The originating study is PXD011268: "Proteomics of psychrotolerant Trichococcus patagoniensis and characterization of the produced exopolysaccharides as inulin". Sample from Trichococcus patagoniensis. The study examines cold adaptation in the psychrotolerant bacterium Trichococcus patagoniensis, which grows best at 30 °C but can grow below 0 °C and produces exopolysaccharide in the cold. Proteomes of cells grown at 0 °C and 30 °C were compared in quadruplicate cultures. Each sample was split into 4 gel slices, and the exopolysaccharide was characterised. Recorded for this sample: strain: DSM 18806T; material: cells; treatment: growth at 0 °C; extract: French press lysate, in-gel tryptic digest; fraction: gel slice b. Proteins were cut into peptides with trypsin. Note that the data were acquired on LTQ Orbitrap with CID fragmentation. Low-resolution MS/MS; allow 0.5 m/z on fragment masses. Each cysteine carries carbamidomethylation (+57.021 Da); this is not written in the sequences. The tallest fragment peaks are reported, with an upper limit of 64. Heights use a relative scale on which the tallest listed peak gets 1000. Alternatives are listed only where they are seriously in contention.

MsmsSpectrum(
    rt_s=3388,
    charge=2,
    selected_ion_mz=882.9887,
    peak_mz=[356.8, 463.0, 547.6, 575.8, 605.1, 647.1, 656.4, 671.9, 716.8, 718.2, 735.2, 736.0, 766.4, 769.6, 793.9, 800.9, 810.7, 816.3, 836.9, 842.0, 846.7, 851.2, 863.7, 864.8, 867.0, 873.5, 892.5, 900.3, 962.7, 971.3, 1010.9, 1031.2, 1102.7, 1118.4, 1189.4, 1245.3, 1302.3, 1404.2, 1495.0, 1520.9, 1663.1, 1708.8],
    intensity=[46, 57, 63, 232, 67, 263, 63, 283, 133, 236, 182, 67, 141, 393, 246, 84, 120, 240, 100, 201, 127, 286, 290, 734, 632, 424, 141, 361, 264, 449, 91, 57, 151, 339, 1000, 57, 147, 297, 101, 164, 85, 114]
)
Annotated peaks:
ion	m/z
y3 +LPK	356.8
y6 +EVA	656.4
y8 +PF	900.3
y9 +A	971.3
y10 +F	1118.4
y11 +A	1189.4
y12 +I	1302.3
b4	463.0
b5 +I	575.8
b6 +A	647.1
p-H2O++	873.5
Best match: YEGLIAFAPFEVALPK 0.99
Modified residues: none
Precursor error: +7.4 ppm
Bonds covered: 7 of 15
From protein: tRNA uridine 5-carboxymethylaminomethyl modification enzyme MnmG (mnmG, A0A2T5IIG2)
Residues: 523-538
Species: Trichococcus patagoniensis
Measured neutral mass: 1763.963 Da
Residues the ladder does not order: Y1-L4, P9-F10, E11-A13, L14-K16